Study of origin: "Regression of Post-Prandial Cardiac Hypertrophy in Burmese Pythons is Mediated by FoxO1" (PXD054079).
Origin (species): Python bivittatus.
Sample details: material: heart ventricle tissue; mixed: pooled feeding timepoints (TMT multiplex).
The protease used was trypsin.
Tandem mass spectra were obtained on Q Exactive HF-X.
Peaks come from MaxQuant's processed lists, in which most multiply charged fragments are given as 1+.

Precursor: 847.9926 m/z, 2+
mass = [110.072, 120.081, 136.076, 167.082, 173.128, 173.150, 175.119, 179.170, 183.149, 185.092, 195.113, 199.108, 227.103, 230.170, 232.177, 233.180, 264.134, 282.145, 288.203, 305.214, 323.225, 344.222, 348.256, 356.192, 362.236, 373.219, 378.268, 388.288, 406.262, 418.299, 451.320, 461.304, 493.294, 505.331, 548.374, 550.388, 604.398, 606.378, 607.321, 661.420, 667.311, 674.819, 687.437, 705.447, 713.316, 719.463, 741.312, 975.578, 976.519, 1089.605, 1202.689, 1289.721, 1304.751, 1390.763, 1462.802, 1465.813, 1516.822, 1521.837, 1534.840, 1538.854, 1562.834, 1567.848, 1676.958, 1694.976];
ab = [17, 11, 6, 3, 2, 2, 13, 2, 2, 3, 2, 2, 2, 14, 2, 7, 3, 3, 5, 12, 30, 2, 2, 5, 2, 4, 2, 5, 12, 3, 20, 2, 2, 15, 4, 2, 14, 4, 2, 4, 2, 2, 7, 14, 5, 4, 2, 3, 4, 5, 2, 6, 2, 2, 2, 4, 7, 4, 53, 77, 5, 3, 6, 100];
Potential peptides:
1) (tmtpro)-TSILQQLSFPTR - probable
Molecular formula: C70[13C]7H128N18[15N]2O22
Share of listed intensity explained: 34%
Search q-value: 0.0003
From protein: Membrane-bound transcription factor site-2 protease (MBTPS2, A0A9F2R6N4)
Protein positions: 287-298
Organism: Python bivittatus
Peak labels: y1 +R 175.12; y3 +PT 373.22; y5 +SF 607.32; y8 +QQL 976.52; y9 +L 1089.61; y10 +I 1202.69; y11 +S 1289.72; b1 +(tmtpro)-T 406.26; b2 +S 493.29; b3 +I 606.38; b4 +L 719.46; b6 +QQ 975.58; y3-NH3 356.19; b9-H2O 1304.75; a1 378.27; precursor 1694.98; imm(F) 120.08; cleaved tag 305.21